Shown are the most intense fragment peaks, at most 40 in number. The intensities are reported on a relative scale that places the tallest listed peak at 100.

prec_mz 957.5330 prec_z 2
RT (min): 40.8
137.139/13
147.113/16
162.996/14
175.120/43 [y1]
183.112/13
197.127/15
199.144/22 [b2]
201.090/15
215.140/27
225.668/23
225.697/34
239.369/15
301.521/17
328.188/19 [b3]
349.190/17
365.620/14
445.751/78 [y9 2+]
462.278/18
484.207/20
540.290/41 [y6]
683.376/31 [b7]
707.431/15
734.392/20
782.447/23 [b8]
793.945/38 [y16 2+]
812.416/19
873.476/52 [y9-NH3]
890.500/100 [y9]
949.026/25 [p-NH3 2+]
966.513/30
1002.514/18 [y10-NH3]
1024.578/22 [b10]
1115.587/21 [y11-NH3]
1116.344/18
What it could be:
1. VVELGGQVIEPPRPGPGGR - 90%
Formula: C84H140N26O25 | Share of listed intensity explained: 59% | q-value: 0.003

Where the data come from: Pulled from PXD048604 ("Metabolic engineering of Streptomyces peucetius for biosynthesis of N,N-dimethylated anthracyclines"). Species: Streptomyces peucetius subsp. caesius. Proteolysis: trypsin. Instrument used: Q Exactive HF. Fragmentation used: HCD.